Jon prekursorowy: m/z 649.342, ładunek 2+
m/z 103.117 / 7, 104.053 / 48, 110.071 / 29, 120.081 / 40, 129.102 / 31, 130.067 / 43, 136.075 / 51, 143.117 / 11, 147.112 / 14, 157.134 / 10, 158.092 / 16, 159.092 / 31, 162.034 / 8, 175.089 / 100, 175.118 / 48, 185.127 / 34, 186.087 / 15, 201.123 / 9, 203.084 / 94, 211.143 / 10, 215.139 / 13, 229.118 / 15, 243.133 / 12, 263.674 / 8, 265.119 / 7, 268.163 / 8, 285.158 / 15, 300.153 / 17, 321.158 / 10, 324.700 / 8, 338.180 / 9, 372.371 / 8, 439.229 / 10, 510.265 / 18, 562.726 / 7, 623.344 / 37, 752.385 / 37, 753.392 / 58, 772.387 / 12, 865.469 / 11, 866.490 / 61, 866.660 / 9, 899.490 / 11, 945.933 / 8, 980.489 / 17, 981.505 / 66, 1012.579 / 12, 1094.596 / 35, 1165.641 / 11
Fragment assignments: 120.081 -> imm F, 136.075 -> imm Y, 143.117 -> a2, 158.092 -> y1-17, 175.118 -> y1, 321.158 -> y2-17, 338.180 -> y2, 439.229 -> y3, 510.265 -> y4, 623.344 -> y5, 752.385 -> y6
Likeliest peptide: LGLDFEIATYR (0.99)
Modifications: none | Molecular formula: C60H92N14O18 | Share of listed intensity explained: 24% | Backbone bonds with an ion: 6 of 10 | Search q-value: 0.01 | Precursor neutral mass: 1296.669 Da

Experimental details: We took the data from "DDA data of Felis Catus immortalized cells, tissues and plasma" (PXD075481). The specimen is from Felis catus. Tissue homogenized in 8 M urea, reduced (TCEP), alkylated (iodoacetamide), trypsin digested, C18 cleaned; nanoLC DDA on Q Exactive HF, mostly 4 h gradients, three replicate runs per tissue. Proteins were subjected to digestion with trypsin. The instrument in this experiment was Q Exactive HF; ions were fragmented by HCD.